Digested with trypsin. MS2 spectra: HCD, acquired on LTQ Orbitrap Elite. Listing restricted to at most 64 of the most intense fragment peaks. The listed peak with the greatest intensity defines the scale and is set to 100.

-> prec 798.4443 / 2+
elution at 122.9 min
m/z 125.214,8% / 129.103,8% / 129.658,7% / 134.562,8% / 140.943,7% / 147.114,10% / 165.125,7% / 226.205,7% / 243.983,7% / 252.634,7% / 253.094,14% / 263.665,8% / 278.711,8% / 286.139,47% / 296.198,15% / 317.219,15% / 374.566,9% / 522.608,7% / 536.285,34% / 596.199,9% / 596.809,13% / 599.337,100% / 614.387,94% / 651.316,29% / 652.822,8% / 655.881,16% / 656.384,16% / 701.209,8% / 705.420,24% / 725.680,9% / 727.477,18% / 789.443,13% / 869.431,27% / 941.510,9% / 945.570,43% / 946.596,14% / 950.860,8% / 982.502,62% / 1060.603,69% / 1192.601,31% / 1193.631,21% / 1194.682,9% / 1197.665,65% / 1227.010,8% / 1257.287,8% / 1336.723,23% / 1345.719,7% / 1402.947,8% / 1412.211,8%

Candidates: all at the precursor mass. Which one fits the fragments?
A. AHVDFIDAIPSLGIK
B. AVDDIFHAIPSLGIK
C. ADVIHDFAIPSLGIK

Answer: C, ADVIHDFAIPSLGIK. Matched fragment ions of the b and y series: 6 for A, 8 for B and 15 for C.

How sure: 0.99
Marked peaks: 147.114 (y1), 317.219 (y3), 614.387 (y6), 727.477 (y7), 945.570 (y9), 1060.603 (y10), 1197.665 (y11), 599.337 (y11^2), 655.881 (y12^2), 705.420 (y13^2), 286.139 (b3), 536.285 (b5), 651.316 (b6), 869.431 (b8), 982.502 (b9), 129.103 (y1-18), 789.443 (prec-18^2), 253.094 (internal HD), 656.384 (y12^2 13C)